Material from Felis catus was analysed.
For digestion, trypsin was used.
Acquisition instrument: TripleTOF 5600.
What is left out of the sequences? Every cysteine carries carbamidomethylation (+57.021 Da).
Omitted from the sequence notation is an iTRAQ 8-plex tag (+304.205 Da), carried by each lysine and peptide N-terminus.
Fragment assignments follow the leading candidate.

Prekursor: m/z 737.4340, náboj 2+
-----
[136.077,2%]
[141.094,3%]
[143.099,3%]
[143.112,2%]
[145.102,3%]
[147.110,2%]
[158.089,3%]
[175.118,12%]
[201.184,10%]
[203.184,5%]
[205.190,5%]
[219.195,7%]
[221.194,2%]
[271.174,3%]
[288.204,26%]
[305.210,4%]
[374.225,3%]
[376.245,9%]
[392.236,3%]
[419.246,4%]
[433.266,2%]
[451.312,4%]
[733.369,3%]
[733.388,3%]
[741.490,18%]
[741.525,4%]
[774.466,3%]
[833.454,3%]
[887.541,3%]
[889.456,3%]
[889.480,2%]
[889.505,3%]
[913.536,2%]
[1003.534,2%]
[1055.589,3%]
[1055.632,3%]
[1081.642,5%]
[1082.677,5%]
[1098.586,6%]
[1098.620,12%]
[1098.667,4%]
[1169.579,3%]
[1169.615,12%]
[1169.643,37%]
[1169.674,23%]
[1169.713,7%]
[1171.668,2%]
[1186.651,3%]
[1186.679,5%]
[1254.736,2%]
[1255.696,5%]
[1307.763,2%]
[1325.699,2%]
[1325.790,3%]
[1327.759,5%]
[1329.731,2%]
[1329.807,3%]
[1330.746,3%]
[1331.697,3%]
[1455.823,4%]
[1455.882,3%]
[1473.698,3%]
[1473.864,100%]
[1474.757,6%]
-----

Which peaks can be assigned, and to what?
158.09 y1-NH3
175.12 y1
271.17 y2-NH3
288.20 y2
305.21 cleaved tag
376.25 b1
433.27 b2
733.37 b5
741.49 y7
889.46 b7
913.54 y9
1098.62 y11
1169.64 b10-NH3
1186.65 b10

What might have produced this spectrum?
AGQGDVGLALLR [confident]

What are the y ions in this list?
y1, y2, y7, y9 and y11.

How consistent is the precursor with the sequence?
The deviation from the calculated m/z of 737.4382 is -5.7 ppm.

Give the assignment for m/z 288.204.
What appears at m/z 288.204 is y2, namely the last 2 residues (LR), charge 1+.